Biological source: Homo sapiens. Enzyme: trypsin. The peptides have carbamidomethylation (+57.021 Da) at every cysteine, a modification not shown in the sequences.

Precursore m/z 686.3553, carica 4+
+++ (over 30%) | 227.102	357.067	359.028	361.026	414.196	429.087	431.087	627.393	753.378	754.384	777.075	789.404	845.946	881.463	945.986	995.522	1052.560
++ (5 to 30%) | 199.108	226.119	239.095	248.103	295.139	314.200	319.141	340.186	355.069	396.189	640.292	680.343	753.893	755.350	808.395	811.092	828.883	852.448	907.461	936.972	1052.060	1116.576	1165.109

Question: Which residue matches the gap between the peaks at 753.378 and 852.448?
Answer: The step is 99.070; valine (V) has residue mass 99.068 and matches it.

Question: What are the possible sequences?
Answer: SPQTPELVEALAFREWTCPNLKR
Estimated confidence: 0.98

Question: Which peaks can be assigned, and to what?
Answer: [(945.986, "y15++"), (789.404, "y12++"), (881.463, "y14++"), (1052.560, "y17++ iso1"), (845.946, "y13++"), (627.393, "y5"), (227.102, "PE internal"), (777.075, "y19+++"), (414.196, "b4"), (995.522, "y16++"), (753.378, "b7"), (1052.060, "y17++"), (340.186, "PEL internal"), (199.108, "TP internal"), (640.292, "b6"), (1165.109, "y19++"), (936.972, "y15-H2O++"), (226.119, "PQ internal"), (1116.576, "y18++"), (396.189, "b4-H2O"), (314.200, "y5++"), (852.448, "b8"), (295.139, "b3-H2O")]

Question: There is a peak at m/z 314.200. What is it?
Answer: The identity of the m/z 314.200 peak is y5++: the last 5 residues (PNLKR), charge 2+.